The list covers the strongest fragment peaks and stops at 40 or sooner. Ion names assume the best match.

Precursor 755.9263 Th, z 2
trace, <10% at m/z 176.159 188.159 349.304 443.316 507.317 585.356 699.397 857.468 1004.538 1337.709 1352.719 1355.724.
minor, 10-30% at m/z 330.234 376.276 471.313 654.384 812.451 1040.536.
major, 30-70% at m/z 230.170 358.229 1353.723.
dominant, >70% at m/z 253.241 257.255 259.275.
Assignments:
- y_1+, 376.28
- y_2+, 507.32
- y_3+, 654.38
- y_5+, 812.45
- y_7+, 1040.54
- b_1+, 358.23
- b_2+, 471.31
- b_3+, 585.36
- b_4+, 699.40
- b_6+, 857.47
- b_7+, 1004.54
- a_1+, 330.23
- a_2+, 443.32
- cleaved tag, 230.17
Peptide candidates:
#1 (tmt)-QINNGTFMK(tmt) - confident
Mods: a TMT 6/10/11-plex tag on the N-terminus and a TMT 6/10/11-plex tag on K9; Error: +0.1 ppm; Cleavages seen: 7 of 8; Protein's organism: Mytilus galloprovincialis; Precursor neutral mass: 1509.838 Da

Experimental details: The sample was obtained from Mytilus galloprovincialis. Sample details: run type: fraction series; material: gills; mixed conditions: control, solvent control (acetone) and TDCPP 10 µg/L at 7 and 28 days; extract: high pH reversed-phase peptide fraction; fraction: fraction 7. enzyme=trypsin. The experiment used LTQ Orbitrap Elite as its mass spectrometer.